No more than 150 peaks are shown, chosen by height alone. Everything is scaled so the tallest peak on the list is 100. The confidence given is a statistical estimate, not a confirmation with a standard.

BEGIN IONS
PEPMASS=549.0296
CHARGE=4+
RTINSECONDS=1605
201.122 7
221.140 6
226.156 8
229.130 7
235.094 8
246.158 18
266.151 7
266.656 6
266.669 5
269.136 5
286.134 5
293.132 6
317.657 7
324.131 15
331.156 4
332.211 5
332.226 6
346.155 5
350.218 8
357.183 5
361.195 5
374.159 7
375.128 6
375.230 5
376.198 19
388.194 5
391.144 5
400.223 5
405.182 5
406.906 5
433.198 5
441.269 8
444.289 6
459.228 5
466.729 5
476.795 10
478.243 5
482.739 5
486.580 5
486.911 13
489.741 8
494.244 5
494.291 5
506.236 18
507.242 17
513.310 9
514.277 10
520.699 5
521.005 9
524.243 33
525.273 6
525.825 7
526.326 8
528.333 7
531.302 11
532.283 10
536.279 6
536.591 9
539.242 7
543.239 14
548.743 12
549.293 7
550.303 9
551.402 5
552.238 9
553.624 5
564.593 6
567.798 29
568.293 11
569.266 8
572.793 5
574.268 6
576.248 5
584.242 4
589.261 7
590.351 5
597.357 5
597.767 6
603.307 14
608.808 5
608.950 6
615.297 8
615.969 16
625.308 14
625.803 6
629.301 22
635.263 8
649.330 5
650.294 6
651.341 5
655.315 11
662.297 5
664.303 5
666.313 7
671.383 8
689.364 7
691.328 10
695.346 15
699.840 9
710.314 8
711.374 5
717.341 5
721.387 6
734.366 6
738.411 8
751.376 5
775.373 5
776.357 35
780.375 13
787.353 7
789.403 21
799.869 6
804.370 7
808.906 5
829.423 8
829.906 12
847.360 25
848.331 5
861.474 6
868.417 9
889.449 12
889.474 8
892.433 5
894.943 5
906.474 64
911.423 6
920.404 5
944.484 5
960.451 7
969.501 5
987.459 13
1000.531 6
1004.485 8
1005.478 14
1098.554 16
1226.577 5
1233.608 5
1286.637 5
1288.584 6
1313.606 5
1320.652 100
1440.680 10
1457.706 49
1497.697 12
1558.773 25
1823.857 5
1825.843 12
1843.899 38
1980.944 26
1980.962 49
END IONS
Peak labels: 246.16: y2; 531.30: y4; 266.15: y4 2+; 906.47: y7; 567.80: y9 2+; 625.31: y10 2+; 1320.65: y11; 1457.71: y12; 486.58: y12 3+; 1558.77: y13; 829.42: y14 2+; 1843.90: y16; 615.30: y16 3+; 1980.94: y17; 350.22: b3; 536.28: b5; 944.48: b9; 229.13: y2-NH3; 357.18: y3-H2O; 514.28: y4-NH3; 629.30: y5-NH3; 775.37: y6-H2O; 776.36: y6-NH3; 388.19: y6-H2O 2+; 889.45: y7-NH3; 1004.49: y8-NH3; 1440.68: y12-NH3; 1825.84: y16-H2O; 332.21: b3-H2O; 201.12: internal-VT; 324.13: internal-HGE; 532.28: internal-IFDR
Plausible peptides:
1. LVHGEVTHADIDIFDREAR - 0.99
PTMs: none; Chemical formula: C95H149N29O31; Error: -3.7 ppm; Share of listed intensity explained: 38%; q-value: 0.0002; Source protein: Dihydroorotase (pyrC, Q8X8N8); Location: 138-156; Order taken from the database: L1-V2, G4-E5, I11-D12, I13-D15, R16-E17, A18-R19

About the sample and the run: Species in the dataset: Saccharomyces cerevisiae and Escherichia coli str. K-12 substr. W3110. Experimental condition: extract: newly synthesised protein eluate (amino acid-blocked streptavidin beads). The proteins had been digested by trypsin. Recorded on Bruker Daltonics timsTOF series.